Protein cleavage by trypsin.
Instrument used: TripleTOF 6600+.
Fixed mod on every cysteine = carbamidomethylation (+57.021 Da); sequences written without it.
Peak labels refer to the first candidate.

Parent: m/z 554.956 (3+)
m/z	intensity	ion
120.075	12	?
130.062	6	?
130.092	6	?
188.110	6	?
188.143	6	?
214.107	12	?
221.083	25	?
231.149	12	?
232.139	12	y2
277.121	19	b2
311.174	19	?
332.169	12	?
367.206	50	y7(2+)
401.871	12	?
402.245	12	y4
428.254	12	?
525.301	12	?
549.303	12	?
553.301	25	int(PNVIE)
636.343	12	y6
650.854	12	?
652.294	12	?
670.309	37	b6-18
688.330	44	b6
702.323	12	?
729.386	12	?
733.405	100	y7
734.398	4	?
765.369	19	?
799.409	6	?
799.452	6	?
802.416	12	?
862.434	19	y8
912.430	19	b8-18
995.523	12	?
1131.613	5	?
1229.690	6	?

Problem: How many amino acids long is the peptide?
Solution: Its length is 15 residues.

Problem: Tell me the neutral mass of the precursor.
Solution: 1661.846 Da, the result of (m/z minus 1.00728) times 3.

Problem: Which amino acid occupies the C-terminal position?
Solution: The residue is arginine (R).

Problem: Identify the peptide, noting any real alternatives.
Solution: {"EFTPNVIEPSFGIGR": "99%"}